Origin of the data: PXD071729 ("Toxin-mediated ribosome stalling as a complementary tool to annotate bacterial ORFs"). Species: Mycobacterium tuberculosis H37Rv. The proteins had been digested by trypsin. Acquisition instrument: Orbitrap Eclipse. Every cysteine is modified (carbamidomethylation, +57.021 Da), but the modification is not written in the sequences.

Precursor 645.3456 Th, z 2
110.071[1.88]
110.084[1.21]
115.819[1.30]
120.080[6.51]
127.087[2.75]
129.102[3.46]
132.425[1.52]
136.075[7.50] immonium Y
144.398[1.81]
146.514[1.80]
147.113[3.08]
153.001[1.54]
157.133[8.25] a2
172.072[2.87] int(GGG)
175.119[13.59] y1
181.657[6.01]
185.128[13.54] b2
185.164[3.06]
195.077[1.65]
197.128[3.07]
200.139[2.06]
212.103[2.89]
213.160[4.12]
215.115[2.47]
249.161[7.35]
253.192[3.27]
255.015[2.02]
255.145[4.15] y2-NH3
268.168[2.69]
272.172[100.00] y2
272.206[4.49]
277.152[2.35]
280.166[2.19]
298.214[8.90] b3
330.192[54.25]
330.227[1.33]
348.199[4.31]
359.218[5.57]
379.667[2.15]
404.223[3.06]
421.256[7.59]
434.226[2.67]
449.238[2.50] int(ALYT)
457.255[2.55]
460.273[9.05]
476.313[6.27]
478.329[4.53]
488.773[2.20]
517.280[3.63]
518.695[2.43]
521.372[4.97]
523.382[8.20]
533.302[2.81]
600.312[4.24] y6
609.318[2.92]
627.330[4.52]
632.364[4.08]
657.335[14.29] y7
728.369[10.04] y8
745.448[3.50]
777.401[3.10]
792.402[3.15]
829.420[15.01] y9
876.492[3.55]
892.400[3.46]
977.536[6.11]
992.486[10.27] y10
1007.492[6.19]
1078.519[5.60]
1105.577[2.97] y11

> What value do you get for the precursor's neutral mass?
In daltons, 1288.677, from (m/z − 1.00728) × 2.

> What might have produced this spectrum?
LALYTAGGGVDPR (almost certain, 99%)

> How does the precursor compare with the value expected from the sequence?
We calculate m/z 645.3461, so the error is -0.7 ppm.